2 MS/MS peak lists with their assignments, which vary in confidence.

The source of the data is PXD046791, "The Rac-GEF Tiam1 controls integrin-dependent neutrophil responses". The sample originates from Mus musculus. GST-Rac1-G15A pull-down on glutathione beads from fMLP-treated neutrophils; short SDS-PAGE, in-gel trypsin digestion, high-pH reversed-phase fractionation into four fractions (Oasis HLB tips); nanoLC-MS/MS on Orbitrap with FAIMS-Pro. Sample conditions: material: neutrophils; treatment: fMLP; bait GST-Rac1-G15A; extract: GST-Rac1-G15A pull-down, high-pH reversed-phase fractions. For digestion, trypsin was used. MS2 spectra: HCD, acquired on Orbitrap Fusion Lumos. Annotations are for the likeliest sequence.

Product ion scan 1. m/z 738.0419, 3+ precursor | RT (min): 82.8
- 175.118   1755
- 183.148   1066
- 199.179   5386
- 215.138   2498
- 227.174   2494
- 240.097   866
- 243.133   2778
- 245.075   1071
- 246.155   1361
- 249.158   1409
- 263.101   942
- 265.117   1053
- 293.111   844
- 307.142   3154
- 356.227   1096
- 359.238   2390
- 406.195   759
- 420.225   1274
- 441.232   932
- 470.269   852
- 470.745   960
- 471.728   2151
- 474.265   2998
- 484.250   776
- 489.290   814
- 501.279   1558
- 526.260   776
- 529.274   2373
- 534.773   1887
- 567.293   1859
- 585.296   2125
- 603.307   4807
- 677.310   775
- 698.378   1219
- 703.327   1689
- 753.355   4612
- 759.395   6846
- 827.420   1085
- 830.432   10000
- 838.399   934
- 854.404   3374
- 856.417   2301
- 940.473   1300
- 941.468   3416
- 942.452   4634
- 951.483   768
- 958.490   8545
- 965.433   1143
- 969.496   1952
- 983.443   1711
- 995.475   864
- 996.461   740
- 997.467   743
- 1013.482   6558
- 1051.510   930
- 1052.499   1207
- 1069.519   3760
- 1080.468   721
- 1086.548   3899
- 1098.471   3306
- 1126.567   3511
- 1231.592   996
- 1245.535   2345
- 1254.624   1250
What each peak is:
- 830.432: y_7
- 958.490: y_8
- 759.395: y_6
- 1013.482: b_9
- 603.307: y_5
- 942.452: b_8
- 1086.548: y_9
- 1069.519: y_9-NH3
- 1126.567: b_10
- 941.468: y_8-NH3
- 474.265: y_4
- 243.133: internal-LE
- 215.138: internal-LE-CO
- 359.238: y_3
- 471.728: b_8 2+
- 585.296: b_5
- 534.773: y_9-H2O 2+
- 175.118: y_1
- 246.155: y_2
- 940.473: y_8-H2O
- 1254.624: b_11
- 698.378: b_6
- 356.227: b_3
- 827.420: b_7
- 245.075: internal-ED
- 470.745: y_8-H2O 2+
- 995.475: b_9-H2O
- 470.269: b_4
- 484.250: internal-QQAK[+27.9949]
- 997.467: b_9-NH3 isotope
- 996.461: b_9-NH3
Sequence: NKLNDLEDALQQAK[+27.9949]EDLAR
Confidence: very likely
Calculated monoisotopic mass: 2211.1131 Da
From protein: Keratin, type II cytoskeletal 1 (KRT1, P04264)

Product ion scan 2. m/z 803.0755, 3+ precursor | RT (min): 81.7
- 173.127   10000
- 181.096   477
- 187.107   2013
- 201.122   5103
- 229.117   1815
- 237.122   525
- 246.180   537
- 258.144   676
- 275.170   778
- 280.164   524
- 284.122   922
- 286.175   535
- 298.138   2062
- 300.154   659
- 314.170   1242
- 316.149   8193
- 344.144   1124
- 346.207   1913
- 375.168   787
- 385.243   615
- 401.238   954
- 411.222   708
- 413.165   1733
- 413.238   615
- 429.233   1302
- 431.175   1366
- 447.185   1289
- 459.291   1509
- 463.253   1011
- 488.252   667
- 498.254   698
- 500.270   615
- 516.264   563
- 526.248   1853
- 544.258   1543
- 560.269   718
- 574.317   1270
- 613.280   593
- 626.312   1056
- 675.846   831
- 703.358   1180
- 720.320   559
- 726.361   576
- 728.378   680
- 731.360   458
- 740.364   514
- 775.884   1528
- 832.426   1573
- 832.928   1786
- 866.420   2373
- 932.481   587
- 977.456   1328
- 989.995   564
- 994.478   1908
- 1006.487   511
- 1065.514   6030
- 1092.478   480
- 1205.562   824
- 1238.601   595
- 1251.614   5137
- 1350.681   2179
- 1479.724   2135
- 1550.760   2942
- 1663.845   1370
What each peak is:
- 173.127: a_2
- 316.149: b_3
- 1065.514: y_9
- 1251.614: y_10
- 201.122: b_2
- 1550.760: y_13
- 866.420: y_7
- 1350.681: y_11
- 1479.724: y_12
- 298.138: b_3-H2O
- 346.207: y_3
- 994.478: y_8
- 526.248: b_5-H2O
- 229.117: internal-LD
- 832.928: y_14 2+ isotope
- 832.426: y_14 2+
- 544.258: b_5
- 775.884: y_13 2+
- 459.291: y_4
- 1663.845: y_14
- 431.175: internal-DLDS
- 977.456: y_8-NH3
- 429.233: b_4
- 574.317: y_5
- 314.170: internal-IAE
- 703.358: y_6
- 344.144: internal-DLD
- 626.312: y_10 2+
- 401.238: a_4
- 675.846: y_11 2+
- 275.170: y_2
- 411.222: b_4-H2O
- 258.144: y_2-NH3
- 300.154: internal-AEV
- 385.243: internal-SIIA
- 413.238: internal-IAEV
- 613.280: b_6-H2O
- 932.481: y_16 2+
- 726.361: b_7-H2O
- 989.995: y_17 2+
- 516.264: a_5
- 286.175: internal-VK[+58.0055]
- 740.364: y_12 2+
- 731.360: y_12-H2O 2+
Sequence: SLDLDSIIAEVK[+58.0055]AQYEDIAQK
Confidence: likely